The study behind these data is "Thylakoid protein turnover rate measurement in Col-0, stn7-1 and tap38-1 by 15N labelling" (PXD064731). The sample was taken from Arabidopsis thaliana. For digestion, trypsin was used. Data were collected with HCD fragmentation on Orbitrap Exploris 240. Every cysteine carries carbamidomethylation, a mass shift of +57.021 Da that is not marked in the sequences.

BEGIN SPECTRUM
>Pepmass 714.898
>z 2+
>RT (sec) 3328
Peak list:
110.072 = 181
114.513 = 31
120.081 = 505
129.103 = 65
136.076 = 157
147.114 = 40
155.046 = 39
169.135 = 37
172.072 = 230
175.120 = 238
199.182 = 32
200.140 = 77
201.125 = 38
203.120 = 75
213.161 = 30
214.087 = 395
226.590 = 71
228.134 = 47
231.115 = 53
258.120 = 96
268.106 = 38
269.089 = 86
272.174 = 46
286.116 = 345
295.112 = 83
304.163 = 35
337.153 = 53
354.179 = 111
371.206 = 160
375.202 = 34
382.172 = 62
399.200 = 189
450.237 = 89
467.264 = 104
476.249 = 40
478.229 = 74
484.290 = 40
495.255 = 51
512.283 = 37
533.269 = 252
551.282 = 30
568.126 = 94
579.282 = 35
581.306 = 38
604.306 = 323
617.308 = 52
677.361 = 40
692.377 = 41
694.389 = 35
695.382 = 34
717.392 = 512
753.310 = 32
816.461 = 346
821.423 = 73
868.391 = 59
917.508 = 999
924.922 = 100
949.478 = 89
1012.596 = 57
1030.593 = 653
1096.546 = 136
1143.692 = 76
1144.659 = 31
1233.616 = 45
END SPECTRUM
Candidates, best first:
1. GNNLLTVIAGTAER (confidence 99%)
Calculated monoisotopic mass: 1427.7732 Da
Explained intensity: 61%
Backbone bonds with an ion: 12 of 13
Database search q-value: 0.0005
Neutral mass: 1427.781 Da
Cleavage: one end was not made by the enzyme
Peak identities: 175.120 (y1), 304.163 (y2), 375.202 (y3), 476.249 (y4), 533.269 (y5), 604.306 (y6), 717.392 (y7), 816.461 (y8), 917.508 (y9), 1030.593 (y10), 172.072 (b2), 286.116 (b3), 399.200 (b4), 512.283 (b5), 155.046 (b2-17), 268.106 (b3-18), 269.089 (b3-17), 382.172 (b4-17), 495.255 (b5-17), 694.389 (b7-18), 695.382 (b7-17), 258.120 (a3), 371.206 (a4), 484.290 (a5), 200.140 (NL-28 internal), 201.125 (TV internal), 213.161 (VI internal), 228.134 (NL internal)